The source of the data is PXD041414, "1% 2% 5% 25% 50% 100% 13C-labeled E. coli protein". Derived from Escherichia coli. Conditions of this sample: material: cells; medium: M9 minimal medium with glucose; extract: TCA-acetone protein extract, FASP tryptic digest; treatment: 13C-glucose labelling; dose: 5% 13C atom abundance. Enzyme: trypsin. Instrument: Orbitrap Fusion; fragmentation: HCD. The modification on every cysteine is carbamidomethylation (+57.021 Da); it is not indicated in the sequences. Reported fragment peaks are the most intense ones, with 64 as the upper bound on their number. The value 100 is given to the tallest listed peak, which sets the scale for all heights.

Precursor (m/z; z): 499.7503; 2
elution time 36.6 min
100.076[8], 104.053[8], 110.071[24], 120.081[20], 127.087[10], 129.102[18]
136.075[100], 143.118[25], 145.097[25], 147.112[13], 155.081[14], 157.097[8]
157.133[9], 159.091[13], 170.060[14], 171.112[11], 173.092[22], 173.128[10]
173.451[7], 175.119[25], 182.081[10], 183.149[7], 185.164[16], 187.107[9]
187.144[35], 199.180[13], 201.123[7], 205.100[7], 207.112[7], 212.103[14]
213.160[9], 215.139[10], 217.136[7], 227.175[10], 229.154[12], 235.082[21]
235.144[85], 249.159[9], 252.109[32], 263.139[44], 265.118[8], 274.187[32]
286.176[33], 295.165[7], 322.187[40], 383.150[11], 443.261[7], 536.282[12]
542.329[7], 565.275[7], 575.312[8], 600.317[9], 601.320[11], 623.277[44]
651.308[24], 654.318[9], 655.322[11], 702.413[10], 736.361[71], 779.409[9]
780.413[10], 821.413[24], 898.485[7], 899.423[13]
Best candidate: VYLGEDFR
P(correct): 99%
Molecular formula: C46H67N11O14; Matched intensity: 38%; Backbone bonds with an ion: 5 of 7; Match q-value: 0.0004; Order not shown by the fragments: G4-D6
Fragment matches:
100.076[8] (?), 104.053[8] (?), 110.071[24] (?), 120.081[20] (immonium F), 127.087[10] (?), 129.102[18] (?)
136.075[100] (immonium Y), 143.118[25] (?), 145.097[25] (?), 147.112[13] (?), 155.081[14] (?), 157.097[8] (?)
157.133[9] (?), 159.091[13] (?), 170.060[14] (?), 171.112[11] (?), 173.092[22] (?), 173.128[10] (?)
173.451[7] (?), 175.119[25] (y1), 182.081[10] (?), 183.149[7] (?), 185.164[16] (?), 187.107[9] (?)
187.144[35] (?), 199.180[13] (?), 201.123[7] (?), 205.100[7] (?), 207.112[7] (?), 212.103[14] (?)
213.160[9] (?), 215.139[10] (?), 217.136[7] (?), 227.175[10] (?), 229.154[12] (?), 235.082[21] (?)
235.144[85] (a2), 249.159[9] (?), 252.109[32] (?), 263.139[44] (b2), 265.118[8] (?), 274.187[32] (?)
286.176[33] (?), 295.165[7] (?), 322.187[40] (y2), 383.150[11] (?), 443.261[7] (?), 536.282[12] (?)
542.329[7] (?), 565.275[7] (?), 575.312[8] (?), 600.317[9] (?), 601.320[11] (?), 623.277[44] (y5)
651.308[24] (?), 654.318[9] (?), 655.322[11] (?), 702.413[10] (?), 736.361[71] (y6), 779.409[9] (?)
780.413[10] (?), 821.413[24] (?), 898.485[7] (?), 899.423[13] (y7)